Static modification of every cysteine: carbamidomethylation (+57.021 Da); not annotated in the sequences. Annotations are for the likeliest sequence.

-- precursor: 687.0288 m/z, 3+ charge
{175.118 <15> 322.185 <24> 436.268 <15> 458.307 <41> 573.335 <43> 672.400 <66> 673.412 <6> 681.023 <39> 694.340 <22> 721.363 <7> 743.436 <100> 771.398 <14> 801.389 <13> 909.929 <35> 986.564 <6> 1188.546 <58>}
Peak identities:
mz,ion
175.118,y1 +R
458.307,y4 +LIG
573.335,y5 +D
672.400,y6 +V
743.436,y7 +A
436.268,y8++ +K
986.564,y9 +D
771.398,b7
1188.546,b12
694.340,b14++ +KA
801.389,b16++ +VD
681.023,p-H2O+++
Putative peptide: EASRDVLGSSADKAVDLIGR (0.90)
Mass error: -2.9 ppm
Bonds covered: 8 of 19
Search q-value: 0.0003
Protein match: Methyl-accepting chemotaxis protein McpQ (mcpQ, Q88D09)
Protein positions: 134-153
Species: Pseudomonas putida
Neutral mass: 2058.065 Da

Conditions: Material from Pseudomonas putida KT2440 was analysed. Recorded for this sample: strain: PaW85 (KT2440 isogenic); material: whole cells; genotype: wild type; medium: M9 glucose + casamino acids; time: mid-log phase. For digestion, trypsin was used. Acquired on LTQ Orbitrap XL.